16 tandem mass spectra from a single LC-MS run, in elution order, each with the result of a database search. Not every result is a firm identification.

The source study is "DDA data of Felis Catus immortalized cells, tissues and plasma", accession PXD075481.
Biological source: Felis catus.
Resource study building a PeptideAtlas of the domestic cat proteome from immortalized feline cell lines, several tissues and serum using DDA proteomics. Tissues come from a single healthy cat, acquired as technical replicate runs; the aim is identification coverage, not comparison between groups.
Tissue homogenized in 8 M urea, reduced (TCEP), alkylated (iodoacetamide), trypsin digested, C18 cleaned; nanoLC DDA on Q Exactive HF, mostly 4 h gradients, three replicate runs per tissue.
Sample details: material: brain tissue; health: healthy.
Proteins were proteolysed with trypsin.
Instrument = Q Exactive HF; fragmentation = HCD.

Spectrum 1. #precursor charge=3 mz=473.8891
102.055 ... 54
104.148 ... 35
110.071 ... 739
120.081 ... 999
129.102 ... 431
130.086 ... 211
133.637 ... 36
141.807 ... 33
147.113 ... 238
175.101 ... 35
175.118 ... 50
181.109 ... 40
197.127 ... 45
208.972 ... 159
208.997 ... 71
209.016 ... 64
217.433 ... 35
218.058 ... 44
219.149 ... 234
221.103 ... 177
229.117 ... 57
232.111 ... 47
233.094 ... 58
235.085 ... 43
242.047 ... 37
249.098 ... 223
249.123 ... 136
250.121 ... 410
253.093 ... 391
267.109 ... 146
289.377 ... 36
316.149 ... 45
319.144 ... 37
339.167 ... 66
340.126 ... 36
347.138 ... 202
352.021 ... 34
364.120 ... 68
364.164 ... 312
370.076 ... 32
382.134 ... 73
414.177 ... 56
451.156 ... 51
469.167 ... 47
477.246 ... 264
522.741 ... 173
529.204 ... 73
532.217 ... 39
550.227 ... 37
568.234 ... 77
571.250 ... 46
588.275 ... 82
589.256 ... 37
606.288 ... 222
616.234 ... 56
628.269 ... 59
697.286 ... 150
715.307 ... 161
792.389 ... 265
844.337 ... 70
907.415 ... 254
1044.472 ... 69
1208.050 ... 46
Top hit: VFEHDSVELNCK
Probability correct: 99%
Chemical formula: C61H94N16O21S
Mass error: -3.2 ppm
Share of listed intensity explained: 80%
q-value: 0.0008
Ions assigned: 102.055 (immonium E); 110.071 (immonium H); 120.081 (immonium F); 129.102 (y1-H2O); 130.086 (y1-NH3); 147.113 (y1); 218.058 (internal NC); 219.149 (a2); 229.117 (internal VE); 232.111 (y2-H2O); 233.094 (y2-NH3); 249.098 (internal EH-H2O); 250.121 (y2); 253.093 (internal HD); 267.109 (internal EH); 316.149 (internal SVE); 340.126 (internal HDS); 347.138 (y3-NH3); 364.164 (y3); 382.134 (internal EHD); 414.177 (internal FEH); 469.167 (internal EHDS); 477.246 (y4); 522.741 (y9 2+); 529.204 (internal FEHD); 588.275 (y5-H2O); 589.256 (y5-NH3); 606.288 (y5); 628.269 (b5); 697.286 (b6-H2O); 715.307 (b6); 792.389 (y7); 907.415 (y8); 1044.472 (y9)

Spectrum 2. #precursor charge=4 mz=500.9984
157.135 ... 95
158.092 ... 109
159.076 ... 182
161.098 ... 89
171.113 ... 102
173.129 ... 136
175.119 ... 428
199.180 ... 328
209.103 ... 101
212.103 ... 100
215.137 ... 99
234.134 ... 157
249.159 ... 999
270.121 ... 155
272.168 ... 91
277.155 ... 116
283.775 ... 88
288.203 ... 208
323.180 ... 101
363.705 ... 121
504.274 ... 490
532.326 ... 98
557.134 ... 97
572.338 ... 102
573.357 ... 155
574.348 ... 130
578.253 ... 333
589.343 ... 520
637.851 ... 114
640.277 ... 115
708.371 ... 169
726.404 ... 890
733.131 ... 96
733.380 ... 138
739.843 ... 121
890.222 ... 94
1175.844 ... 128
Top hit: YLASASAMDHARHGFLPR picked at isotope +1
Probability correct: 85%
Chemical formula: C88H134N28O24S
Share of listed intensity explained: 48%
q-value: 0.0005
Ions assigned: 158.092 (y1-NH3); 159.076 (internal AS); 175.119 (y1); 209.103 (internal HA); 249.159 (a2); 272.168 (y2); 277.155 (b2); 363.705 (y6 2+); 532.326 (y4); 589.343 (y5); 726.404 (y6)

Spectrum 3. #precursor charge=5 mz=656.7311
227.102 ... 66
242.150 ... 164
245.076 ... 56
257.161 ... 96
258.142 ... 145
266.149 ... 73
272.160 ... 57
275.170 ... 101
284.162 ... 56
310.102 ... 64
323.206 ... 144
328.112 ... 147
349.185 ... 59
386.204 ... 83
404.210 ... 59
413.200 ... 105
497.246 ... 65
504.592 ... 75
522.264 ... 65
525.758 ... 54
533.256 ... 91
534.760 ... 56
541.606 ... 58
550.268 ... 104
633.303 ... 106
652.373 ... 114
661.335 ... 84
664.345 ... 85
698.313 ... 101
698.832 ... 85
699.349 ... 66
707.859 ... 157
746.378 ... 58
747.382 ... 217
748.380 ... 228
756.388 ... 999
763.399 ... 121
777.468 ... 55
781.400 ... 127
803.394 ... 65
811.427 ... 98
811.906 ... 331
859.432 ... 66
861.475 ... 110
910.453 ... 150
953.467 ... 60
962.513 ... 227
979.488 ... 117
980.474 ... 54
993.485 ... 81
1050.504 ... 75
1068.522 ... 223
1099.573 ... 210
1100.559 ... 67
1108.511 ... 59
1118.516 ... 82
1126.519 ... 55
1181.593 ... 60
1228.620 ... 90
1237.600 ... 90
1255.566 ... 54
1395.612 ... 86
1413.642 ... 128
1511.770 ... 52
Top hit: ESEPPKLTDEETGIIQPSVEHTLSKEEQK picked at isotope +1
Probability correct: 95%
Close rivals: ESEPPKLTDEETGIIQ[Deamidated]PSVEHTLSKEEQK (prob. 5%)
The 1 Da shift has two readings: isotope or deamidation.
Chemical formula: C140H228N36O54
Share of listed intensity explained: 64%
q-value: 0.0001
Ions assigned, assuming the first: 227.102 (internal EP); 242.150 (internal IQ); 245.076 (internal DE); 257.161 (y2-H2O); 258.142 (y2-NH3); 266.149 (internal PSV-H2O); 272.160 (internal TGI); 275.170 (y2); 284.162 (internal PSV); 323.206 (internal PPK); 328.112 (b3-H2O); 386.204 (y3-H2O); 404.210 (y3); 413.200 (internal PSVE); 504.592 (y13 3+); 533.256 (y4); 664.345 (y11 2+); 698.313 (b13-H2O 2+); 699.349 (y12-NH3 2+); 707.859 (y12 2+); 747.382 (y13-H2O 2+); 748.380 (y6); 756.388 (y13 2+); 763.399 (b7-H2O); 781.400 (b7); 861.475 (y7); 962.513 (y8); 1099.573 (y9); 1108.511 (b10-H2O); 1126.519 (b10); 1228.620 (y10); 1255.566 (b11); 1395.612 (b13-H2O); 1413.642 (b13); 1511.770 (y13)

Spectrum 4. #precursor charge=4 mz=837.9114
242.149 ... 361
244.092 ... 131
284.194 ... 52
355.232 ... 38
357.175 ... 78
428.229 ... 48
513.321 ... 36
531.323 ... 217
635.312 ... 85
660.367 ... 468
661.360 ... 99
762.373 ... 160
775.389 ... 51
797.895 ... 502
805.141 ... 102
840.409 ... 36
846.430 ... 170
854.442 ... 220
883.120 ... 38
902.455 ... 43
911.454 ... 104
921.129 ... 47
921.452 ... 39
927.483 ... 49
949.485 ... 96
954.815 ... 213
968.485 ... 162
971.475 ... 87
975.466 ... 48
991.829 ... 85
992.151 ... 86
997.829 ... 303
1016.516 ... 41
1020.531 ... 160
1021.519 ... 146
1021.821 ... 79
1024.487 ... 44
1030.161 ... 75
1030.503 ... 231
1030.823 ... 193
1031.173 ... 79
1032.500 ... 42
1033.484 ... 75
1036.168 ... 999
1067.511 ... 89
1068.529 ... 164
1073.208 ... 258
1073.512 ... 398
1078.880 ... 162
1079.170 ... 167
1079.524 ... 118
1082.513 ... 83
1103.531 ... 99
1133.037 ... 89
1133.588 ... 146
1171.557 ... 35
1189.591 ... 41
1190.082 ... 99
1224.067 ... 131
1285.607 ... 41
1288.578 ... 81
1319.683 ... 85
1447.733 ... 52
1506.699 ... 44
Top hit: LQDETNLR[Deamidated]LEAENNLATYRQEADEATLAR
Probability correct: 60%
Close rivals: LQDETN[Deamidated]LRLEAENNLATYRQEADEATLAR (prob. 25%)
Too few site-determining ions to place the modification firmly.
Ions assigned, assuming the first: 242.149 (b2); 357.175 (b3); 513.321 (y5-H2O); 531.323 (y5); 660.367 (y6); 762.373 (y13 2+); 775.389 (y7); 797.895 (y14 2+); 846.430 (y8); 854.442 (y15 2+); 902.455 (y16-H2O 2+); 911.454 (y16 2+); 921.452 (y24 3+); 968.485 (y17 2+); 971.475 (b8); 975.466 (y9); 1024.487 (y18-NH3 2+); 1068.529 (y19 2+); 1079.170 (y28 3+); 1103.531 (y10); 1133.037 (y20 2+); 1189.591 (y21 2+); 1506.699 (y13-NH3)

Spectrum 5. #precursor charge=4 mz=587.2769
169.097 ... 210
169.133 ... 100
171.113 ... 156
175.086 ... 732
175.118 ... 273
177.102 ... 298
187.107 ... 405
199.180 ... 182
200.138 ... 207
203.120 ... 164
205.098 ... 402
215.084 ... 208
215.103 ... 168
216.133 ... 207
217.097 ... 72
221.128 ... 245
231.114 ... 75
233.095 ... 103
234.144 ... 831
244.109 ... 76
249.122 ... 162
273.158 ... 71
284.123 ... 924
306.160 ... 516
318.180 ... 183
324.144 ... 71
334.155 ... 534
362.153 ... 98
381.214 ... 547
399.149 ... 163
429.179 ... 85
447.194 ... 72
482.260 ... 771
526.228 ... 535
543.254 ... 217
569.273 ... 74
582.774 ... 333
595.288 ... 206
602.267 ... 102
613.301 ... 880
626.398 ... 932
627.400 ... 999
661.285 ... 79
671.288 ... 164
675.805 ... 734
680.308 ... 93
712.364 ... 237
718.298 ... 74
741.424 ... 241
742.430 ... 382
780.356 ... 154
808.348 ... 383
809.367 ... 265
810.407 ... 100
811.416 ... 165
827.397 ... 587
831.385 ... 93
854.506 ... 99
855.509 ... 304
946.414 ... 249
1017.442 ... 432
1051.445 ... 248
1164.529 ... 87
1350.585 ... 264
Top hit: FWAHEHWGLADPADVMTFSK picked at isotope +1
Probability correct: 99%
Chemical formula: C110H149N27O29S
Share of listed intensity explained: 60%
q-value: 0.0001
Ions assigned: 169.097 (internal PA); 171.113 (internal GL); 187.107 (internal DV-CO); 203.120 (internal VM-CO); 215.084 (internal MT-H2O); 215.103 (internal DV); 216.133 (y2-H2O); 221.128 (internal TF-CO); 231.114 (internal VM); 233.095 (internal MT); 234.144 (y2); 244.109 (internal WG); 249.122 (internal TF); 284.123 (internal ADP); 306.160 (a2); 324.144 (internal HW); 334.155 (b2); 381.214 (y3); 399.149 (internal DPAD); 482.260 (y4); 526.228 (b8 2+); 582.774 (b9 2+); 595.288 (y5-H2O); 613.301 (y5); 671.288 (b5); 675.805 (b11 2+); 712.364 (y6); 780.356 (a6); 808.348 (b6); 827.397 (y7); 1051.445 (b8); 1164.529 (b9); 1350.585 (b11)

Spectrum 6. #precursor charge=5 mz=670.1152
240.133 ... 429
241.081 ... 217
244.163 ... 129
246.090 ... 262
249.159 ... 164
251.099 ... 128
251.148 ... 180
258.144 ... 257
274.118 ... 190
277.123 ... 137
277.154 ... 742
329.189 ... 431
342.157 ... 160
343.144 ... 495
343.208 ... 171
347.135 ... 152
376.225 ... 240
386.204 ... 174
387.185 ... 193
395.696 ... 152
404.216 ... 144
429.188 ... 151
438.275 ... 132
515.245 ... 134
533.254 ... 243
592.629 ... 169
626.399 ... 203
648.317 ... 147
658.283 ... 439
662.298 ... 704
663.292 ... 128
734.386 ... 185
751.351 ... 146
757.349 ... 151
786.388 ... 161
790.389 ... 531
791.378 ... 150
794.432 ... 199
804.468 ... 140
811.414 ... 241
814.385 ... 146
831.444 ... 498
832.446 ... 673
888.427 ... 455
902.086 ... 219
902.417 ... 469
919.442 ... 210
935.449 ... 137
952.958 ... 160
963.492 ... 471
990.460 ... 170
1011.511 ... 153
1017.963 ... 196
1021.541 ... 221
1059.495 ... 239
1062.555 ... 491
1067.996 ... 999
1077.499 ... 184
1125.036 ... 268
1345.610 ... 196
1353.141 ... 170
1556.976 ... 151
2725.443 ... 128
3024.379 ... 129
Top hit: VPMNTVDFGHITEEWRDLQSAEKEEQEK picked at isotope +1
Probability correct: 70%
Close rivals: VPMN[Deamidated]TVDFGHITEEWRDLQSAEKEEQEK (prob. 10%)
Ions assigned, assuming the first: 258.144 (y2-H2O); 342.157 (internal FGH); 343.144 (internal PMN); 347.135 (internal MNT); 386.204 (y3-H2O); 387.185 (y3-NH3); 395.696 (y6 2+); 404.216 (y3); 515.245 (y4-H2O); 533.254 (y4); 592.629 (y14 3+); 648.317 (b12-NH3 2+); 658.283 (internal PMNTVD); 662.298 (y5); 757.349 (b7); 786.388 (y13-H2O 2+); 790.389 (y6); 888.427 (y14 2+); 902.086 (y22 3+); 902.417 (y7-NH3); 919.442 (y7); 952.958 (y15 2+); 990.460 (y8); 1059.495 (y9-H2O); 1067.996 (y17 2+); 1077.499 (y9)

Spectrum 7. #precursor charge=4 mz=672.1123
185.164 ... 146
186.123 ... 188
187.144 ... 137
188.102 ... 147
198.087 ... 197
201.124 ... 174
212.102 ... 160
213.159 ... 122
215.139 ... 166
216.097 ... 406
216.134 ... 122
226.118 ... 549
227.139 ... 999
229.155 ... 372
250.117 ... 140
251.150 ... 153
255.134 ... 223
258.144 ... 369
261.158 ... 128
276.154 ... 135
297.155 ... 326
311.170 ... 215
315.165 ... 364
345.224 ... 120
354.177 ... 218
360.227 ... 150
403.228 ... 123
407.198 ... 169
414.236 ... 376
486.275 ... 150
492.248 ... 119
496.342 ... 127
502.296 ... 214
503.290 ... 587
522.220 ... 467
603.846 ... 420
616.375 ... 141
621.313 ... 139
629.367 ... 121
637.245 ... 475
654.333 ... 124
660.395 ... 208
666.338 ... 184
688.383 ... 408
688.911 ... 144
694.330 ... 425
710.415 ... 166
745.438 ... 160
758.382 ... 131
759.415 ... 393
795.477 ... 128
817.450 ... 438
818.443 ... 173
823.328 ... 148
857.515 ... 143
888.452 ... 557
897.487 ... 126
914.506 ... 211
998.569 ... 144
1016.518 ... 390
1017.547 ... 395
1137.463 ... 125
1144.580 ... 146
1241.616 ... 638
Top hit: ASSGLPRNTVVLFVPQQEAWVVER picked at isotope +3
Probability correct: 45%
Close rivals: ASSGLPRN[Deamidated]TVVLFVPQQEAWVVER picked at isotope +2 (prob. 45%)
The 1 Da shift has two readings: isotope or deamidation.
Ions assigned, assuming the first: 403.228 (y3); 502.296 (y4); 621.313 (y10 2+); 688.383 (y5); 759.415 (y6); 888.452 (y7); 1016.518 (y8); 1144.580 (y9); 1241.616 (y10)

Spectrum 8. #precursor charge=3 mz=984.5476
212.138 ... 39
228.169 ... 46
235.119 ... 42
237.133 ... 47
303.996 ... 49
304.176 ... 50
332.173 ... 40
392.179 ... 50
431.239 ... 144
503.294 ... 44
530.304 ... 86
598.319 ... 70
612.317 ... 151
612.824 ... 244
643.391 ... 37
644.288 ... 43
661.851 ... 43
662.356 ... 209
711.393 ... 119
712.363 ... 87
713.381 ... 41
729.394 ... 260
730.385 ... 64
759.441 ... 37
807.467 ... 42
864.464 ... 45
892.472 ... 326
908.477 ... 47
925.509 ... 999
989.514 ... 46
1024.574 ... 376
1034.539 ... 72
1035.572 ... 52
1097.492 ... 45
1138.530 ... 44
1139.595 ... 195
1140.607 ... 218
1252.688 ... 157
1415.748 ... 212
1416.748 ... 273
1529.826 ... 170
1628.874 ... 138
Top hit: KVTASEYLPPHVVIYIDVPVPEIQSR picked at isotope +2
Probability correct: 99%
Chemical formula: C137H217N33O39
Share of listed intensity explained: 79%
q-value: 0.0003
Ions assigned: 228.169 (b2); 235.119 (internal PH); 237.133 (internal HV); 332.173 (internal PPH); 392.179 (internal YID); 431.239 (internal PPHV); 503.294 (y4); 530.304 (internal PPHVV); 598.319 (b6-H2O); 612.317 (b11 2+); 643.391 (internal PPHVVI); 661.851 (b12 2+); 662.356 (b12 2+ M+1); 711.393 (b13 2+); 712.363 (y6-NH3); 729.394 (y6); 892.472 (b8); 908.477 (y8-NH3); 925.509 (y8); 989.514 (b9); 1024.574 (y9); 1139.595 (y10); 1140.607 (y10 M+1); 1252.688 (y11); 1415.748 (y12); 1416.748 (y12 M+1)

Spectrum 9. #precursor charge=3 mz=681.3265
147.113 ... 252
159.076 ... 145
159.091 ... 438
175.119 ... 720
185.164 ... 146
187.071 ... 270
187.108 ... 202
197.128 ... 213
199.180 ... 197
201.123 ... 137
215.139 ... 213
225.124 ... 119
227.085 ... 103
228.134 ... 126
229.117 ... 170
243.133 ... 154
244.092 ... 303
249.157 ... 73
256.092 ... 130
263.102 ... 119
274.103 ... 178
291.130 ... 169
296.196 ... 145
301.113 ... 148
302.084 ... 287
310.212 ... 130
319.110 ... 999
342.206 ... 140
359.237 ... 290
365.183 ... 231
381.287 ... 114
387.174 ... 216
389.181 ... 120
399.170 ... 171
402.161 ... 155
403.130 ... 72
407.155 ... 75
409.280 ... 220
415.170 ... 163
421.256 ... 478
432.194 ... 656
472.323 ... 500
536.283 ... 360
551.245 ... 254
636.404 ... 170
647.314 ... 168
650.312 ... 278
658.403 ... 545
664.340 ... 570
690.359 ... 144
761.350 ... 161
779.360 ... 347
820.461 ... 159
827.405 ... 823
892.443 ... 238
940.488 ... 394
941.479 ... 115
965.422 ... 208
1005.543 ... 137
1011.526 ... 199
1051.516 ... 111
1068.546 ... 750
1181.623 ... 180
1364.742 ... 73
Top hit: ELGEGSTFGSALIEVGESMK picked at isotope +1
Probability correct: 90%
Chemical formula: C87H141N21O33S
Share of listed intensity explained: 16%
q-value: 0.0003
Ions assigned: 147.113 (y1); 215.139 (a2); 225.124 (b2-H2O); 243.133 (b2); 365.183 (y3); 551.245 (y5); 650.312 (y6); 761.350 (y7-H2O); 779.360 (y7); 892.443 (y8); 965.422 (b10); 1005.543 (y9)

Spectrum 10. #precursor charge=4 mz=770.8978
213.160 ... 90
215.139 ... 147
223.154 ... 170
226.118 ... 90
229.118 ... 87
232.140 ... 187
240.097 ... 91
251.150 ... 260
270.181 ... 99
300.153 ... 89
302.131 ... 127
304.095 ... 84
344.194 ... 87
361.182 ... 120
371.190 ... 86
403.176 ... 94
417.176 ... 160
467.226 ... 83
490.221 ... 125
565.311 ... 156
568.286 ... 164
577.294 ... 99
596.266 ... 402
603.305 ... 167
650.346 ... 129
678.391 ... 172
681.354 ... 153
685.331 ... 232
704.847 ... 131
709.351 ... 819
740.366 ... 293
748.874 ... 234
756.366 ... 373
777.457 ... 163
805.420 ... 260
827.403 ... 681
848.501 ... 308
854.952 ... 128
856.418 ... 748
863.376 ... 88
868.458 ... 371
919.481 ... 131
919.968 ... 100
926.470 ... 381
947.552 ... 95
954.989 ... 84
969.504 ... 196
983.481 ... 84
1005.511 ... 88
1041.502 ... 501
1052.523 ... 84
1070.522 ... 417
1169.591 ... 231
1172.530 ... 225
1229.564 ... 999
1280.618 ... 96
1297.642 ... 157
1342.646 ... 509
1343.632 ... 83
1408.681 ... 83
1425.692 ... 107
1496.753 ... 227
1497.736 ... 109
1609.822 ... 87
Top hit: HITDEIFLTTAEVIAQQVSDKHLEEGR picked at isotope +1
Probability correct: 99%
Chemical formula: C134H215N37O46
Share of listed intensity explained: 52%
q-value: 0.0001
Ions assigned: 213.160 (internal VI); 215.139 (internal IT); 223.154 (a2); 229.118 (internal EV); 232.140 (y2); 251.150 (b2); 300.153 (internal AEV); 361.182 (y3); 467.226 (b4); 490.221 (y4); 577.294 (b10-H2O 2+); 596.266 (b5); 603.305 (y5); 681.354 (a6); 704.847 (y12-NH3 2+); 709.351 (b6); 740.366 (y6); 748.874 (y13 2+); 805.420 (y14 2+); 854.952 (y15 2+); 856.418 (b7); 868.458 (y7); 919.481 (y16 2+); 954.989 (y17 2+); 969.504 (b8); 983.481 (y8); 1052.523 (b9-H2O); 1070.522 (y9); 1169.591 (y10); 1280.618 (y11-NH3); 1297.642 (y11); 1408.681 (y12-NH3); 1425.692 (y12); 1496.753 (y13); 1609.822 (y14)

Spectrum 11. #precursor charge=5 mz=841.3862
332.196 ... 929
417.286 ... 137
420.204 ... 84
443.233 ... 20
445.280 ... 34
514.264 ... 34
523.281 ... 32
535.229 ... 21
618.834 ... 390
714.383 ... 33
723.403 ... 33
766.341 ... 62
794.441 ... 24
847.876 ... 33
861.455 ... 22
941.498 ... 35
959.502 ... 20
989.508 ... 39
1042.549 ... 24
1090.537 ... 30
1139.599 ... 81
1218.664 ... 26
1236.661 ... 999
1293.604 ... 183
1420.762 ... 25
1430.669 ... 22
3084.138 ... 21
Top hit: HNKPLYSFEDNADYVYDVMWSPVHPALFAC[Carbamidomethyl]VDGMGR picked at isotope +2
Probability correct: 60%
Ions assigned: 420.204 (y4); 535.229 (y5); 766.341 (b13 2+); 847.876 (b14 2+); 1293.604 (y12); 1430.669 (y13)

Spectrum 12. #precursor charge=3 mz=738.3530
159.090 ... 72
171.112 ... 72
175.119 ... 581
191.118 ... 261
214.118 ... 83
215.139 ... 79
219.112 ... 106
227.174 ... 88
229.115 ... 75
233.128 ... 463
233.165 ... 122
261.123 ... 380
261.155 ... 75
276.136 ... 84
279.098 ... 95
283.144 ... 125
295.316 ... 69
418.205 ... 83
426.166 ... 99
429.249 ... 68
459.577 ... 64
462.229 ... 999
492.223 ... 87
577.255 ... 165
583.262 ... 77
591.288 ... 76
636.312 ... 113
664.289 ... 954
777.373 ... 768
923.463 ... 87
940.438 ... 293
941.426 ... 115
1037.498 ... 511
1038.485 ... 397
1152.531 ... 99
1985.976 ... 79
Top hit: AFGFNVLFYDPYLSDGTER picked at isotope +2
Probability correct: 98%
Chemical formula: C104H143N23O31
Share of listed intensity explained: 77%
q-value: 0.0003
Ions assigned: 175.119 (y1); 191.118 (a2); 214.118 (internal NV); 219.112 (b2); 233.128 (internal PY-CO); 261.123 (internal PY); 276.136 (b3); 279.098 (internal YD); 418.205 (internal GFNV); 426.166 (internal FYD); 462.229 (y4); 577.255 (y5); 636.312 (b6); 664.289 (y6); 777.373 (y7); 940.438 (y8); 1037.498 (y9); 1152.531 (y10)

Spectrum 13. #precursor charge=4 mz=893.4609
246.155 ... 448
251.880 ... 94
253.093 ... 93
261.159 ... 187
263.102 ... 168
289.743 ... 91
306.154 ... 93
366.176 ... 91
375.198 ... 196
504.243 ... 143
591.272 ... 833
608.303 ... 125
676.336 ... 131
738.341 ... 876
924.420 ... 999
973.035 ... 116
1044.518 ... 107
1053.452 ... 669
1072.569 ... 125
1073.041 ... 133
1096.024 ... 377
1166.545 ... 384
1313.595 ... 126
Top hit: IITAESGKPLKEAQGEVAYSALFLEWFSEEAR picked at isotope +1
Probability correct: 90%
Chemical formula: C163H249N39O51
Share of listed intensity explained: 74%
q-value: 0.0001
Ions assigned: 246.155 (y2); 261.159 (internal LF); 375.198 (y3); 504.243 (y4); 591.272 (y5); 738.341 (y6); 924.420 (y7); 1053.452 (y8); 1072.569 (b21 2+); 1166.545 (y9)

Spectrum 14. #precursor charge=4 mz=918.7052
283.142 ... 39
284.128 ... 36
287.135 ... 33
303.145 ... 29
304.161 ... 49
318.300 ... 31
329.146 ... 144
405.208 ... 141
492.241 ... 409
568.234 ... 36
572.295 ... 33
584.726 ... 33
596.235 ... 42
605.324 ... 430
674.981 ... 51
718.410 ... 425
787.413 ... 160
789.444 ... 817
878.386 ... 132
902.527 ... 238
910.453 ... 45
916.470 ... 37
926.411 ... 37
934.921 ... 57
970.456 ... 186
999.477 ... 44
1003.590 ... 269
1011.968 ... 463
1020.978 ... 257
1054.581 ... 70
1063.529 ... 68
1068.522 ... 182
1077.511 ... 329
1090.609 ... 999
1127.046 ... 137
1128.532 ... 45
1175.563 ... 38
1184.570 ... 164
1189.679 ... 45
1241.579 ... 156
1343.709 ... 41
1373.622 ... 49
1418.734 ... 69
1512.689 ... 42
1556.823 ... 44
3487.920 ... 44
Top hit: VEDDHTNKYGTLHGGMIATLVDNVSTLALISTER picked at isotope +1
Probability correct: 95%
Chemical formula: C157H256N44O55S
Share of listed intensity explained: 88%
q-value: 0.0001
Ions assigned: 287.135 (y2-NH3); 304.161 (y2); 329.146 (internal VDN); 405.208 (y3); 492.241 (y4); 568.234 (a5); 596.235 (b5); 605.324 (y5); 718.410 (y6); 789.444 (y7); 878.386 (b16 2+); 902.527 (y8); 926.411 (b17-NH3 2+); 934.921 (b17 2+); 970.456 (b18 2+); 1003.590 (y9); 1011.968 (b19-H2O 2+); 1020.978 (b19 2+); 1068.522 (b20-H2O 2+); 1077.511 (b20 2+); 1090.609 (y10); 1127.046 (b21 2+); 1175.563 (b22-H2O 2+); 1184.570 (b22 2+); 1189.679 (y11); 1241.579 (b23 2+); 1373.622 (b12); 1418.734 (y13)

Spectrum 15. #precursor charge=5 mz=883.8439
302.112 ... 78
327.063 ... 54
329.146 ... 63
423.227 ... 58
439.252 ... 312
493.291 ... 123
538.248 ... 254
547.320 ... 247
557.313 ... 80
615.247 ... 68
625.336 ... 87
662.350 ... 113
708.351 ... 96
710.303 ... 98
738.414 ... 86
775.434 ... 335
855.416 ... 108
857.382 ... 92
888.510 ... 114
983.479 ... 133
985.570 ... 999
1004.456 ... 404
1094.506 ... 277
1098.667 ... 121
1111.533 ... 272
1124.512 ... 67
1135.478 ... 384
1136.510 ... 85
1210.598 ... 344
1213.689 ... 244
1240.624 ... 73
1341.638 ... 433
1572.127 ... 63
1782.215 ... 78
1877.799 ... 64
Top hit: ELSNHEFFMPGLVDTHIHAAQYSFAGSNVDLPLLDWLTK picked at isotope +2
Probability correct: 75%
Close rivals: ELSNHEFFMPGLVDTHIHAAQYSFAGSN[Deamidated]VDLPLLDWLTK picked at isotope +1 (prob. 10%)
The 1 Da shift has two readings: isotope or deamidation.
Ions assigned, assuming the first: 302.112 (internal DW); 329.146 (internal NVD); 439.252 (internal DLPL); 493.291 (y8 2+); 547.320 (y4); 625.336 (internal PLLDW); 662.350 (y5); 710.303 (b6); 738.414 (internal PLLDWL); 775.434 (y6); 857.382 (b7); 888.510 (y7); 985.570 (y8); 1004.456 (b8); 1098.667 (y9); 1135.478 (b9); 1213.689 (y10)

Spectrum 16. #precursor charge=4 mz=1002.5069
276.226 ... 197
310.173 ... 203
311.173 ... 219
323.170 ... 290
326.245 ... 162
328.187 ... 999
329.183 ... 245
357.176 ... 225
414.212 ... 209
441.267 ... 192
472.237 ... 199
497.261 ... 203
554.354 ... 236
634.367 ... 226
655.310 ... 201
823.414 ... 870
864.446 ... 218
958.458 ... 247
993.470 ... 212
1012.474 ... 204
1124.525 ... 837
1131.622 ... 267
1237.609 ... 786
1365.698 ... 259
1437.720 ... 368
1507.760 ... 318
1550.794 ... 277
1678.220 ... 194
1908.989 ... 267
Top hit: WVQTLSDQVQEEVLNTQVTQELTVLMEETMKEVK picked at isotope +1
Probability correct: 70%
Close rivals: WVQTLSDQVQEEVLN[Deamidated]TQVTQELTVLMEETMKEVK (prob. 10%)
The 1 Da shift has two readings: isotope or deamidation.
Ions assigned, assuming the first: 357.176 (internal VQE); 414.212 (b3); 472.237 (internal TQEL); 634.367 (y5); 864.446 (y7); 958.458 (b8); 1124.525 (y9); 1237.609 (y10); 1437.720 (y12); 1550.794 (y13)